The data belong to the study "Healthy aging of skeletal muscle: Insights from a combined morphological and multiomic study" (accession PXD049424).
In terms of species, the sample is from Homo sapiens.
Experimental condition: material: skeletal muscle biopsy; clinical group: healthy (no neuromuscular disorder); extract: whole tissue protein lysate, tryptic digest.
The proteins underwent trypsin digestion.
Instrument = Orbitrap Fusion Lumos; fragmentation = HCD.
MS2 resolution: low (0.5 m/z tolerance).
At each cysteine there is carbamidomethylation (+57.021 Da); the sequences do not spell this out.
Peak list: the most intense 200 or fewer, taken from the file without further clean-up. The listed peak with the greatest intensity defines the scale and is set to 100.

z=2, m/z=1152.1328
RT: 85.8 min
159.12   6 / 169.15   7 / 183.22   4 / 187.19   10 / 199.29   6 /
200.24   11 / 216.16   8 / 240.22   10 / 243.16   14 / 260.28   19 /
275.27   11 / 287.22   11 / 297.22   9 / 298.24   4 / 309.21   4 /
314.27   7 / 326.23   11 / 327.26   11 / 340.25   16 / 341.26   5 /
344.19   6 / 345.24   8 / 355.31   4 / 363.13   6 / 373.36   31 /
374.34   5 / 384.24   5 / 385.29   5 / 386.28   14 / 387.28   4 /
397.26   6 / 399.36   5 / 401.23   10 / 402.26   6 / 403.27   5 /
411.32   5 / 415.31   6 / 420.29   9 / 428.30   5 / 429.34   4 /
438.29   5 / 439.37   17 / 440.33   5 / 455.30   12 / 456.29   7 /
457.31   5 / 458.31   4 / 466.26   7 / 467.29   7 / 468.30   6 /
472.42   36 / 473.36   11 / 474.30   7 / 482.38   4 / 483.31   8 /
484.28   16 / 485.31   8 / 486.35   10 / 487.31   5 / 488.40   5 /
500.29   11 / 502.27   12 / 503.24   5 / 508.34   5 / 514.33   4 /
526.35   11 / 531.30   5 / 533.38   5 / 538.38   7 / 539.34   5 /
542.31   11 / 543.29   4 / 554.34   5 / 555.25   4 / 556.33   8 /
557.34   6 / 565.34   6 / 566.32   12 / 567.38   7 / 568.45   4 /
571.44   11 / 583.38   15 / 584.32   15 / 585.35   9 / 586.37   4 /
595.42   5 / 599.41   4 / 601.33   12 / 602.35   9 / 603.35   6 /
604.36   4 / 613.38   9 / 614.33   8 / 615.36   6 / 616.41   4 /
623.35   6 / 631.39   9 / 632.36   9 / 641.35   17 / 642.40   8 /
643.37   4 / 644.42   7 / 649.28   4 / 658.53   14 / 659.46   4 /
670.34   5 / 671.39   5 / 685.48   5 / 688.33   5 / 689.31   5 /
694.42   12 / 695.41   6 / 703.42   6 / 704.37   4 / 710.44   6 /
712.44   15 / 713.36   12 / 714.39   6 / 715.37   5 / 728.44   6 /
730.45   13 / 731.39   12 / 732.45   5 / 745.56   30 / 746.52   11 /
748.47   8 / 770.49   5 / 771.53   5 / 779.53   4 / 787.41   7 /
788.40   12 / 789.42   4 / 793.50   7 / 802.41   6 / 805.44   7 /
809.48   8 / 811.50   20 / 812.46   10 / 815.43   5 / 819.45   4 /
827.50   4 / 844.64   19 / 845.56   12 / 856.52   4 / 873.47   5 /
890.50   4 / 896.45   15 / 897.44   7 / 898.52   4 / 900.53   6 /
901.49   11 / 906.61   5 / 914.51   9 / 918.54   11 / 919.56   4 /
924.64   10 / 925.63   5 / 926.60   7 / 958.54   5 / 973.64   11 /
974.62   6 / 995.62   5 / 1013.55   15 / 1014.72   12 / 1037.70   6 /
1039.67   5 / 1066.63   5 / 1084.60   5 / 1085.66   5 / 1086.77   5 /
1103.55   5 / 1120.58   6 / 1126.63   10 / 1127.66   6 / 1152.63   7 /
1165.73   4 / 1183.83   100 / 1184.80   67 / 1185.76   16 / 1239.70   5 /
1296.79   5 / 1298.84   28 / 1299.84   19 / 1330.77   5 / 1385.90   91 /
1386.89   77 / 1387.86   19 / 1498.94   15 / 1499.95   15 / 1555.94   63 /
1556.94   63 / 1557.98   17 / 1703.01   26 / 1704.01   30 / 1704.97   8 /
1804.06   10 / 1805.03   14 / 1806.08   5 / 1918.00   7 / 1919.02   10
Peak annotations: y2+ +IK 260.28 | y3+ +I 373.36 | y4+ +V 472.42 | y5+ +V 571.44 | y6+ +S 658.53 | y7+ +S 745.56 | y8+ +V 844.64 | y9+ +E 973.64 | y10+ +L 1086.77 | y11+ +P 1183.83 | y12+ +D 1298.84 | y13+ +S 1385.90 | y14+ +I 1498.94 | y15+ +G 1555.94 | y16+ +F 1703.01 | y17+ +T 1804.06 | b2+ +VS 187.19 | b4+ +AQ 386.28 | b5+ +N 500.29 | b6+ +T 601.33 | b7+ +F 748.47 | b8+ +G 805.44 | b9+ +I 918.54 | b11+ +SD 1120.58 | b13+ +PL 1330.77 | y3-H2O+ 355.31 | y11-H2O+ 1165.73 | b2-H2O+ 169.15 | b3-H2O+ 240.22 | b5-H2O+ 482.38 | b5-NH3+ 483.31 | b6-H2O+ 583.38 | b6-NH3+ 584.32 | b7-H2O+ 730.45 | b8-H2O+ 787.41 | b8-NH3+ 788.40 | b9-H2O+ 900.53 | b9-NH3+ 901.49 | b11-NH3+ 1103.55 | a2+ 159.12 | a9+ 890.50 | y3+ isotope 374.34 | b4+ isotope 387.28 | y4+ isotope 473.36 | y6+ isotope 659.46 | y7+ isotope 746.52 | b8-NH3+ isotope 789.42 | y8+ isotope 845.56 | b9+ isotope 919.56 | y9+ isotope 974.62 | y11+ isotope 1184.80 | y12+ isotope 1299.84 | y13+ isotope 1386.89 | y14+ isotope 1499.95 | y15+ isotope 1556.94 | y16+ isotope 1704.01 | y17+ isotope 1805.03
Plausible peptides:
#1 VSAQNTFGISDPLEVSSVVIIK [99%]
Elemental formula: C103H171N25O34 | Mass error: +3.9 ppm | Matched intensity: 50% | Backbone bonds with an ion: 18 of 21 | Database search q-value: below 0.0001 | Protein: Titin (TTN, Q8WZ42) | Protein positions: 31725-31746 | Protein's organism: Homo sapiens | Neutral mass: 2302.251 Da | Residues the ladder does not order: V1-S2, A3-Q4, I21-K22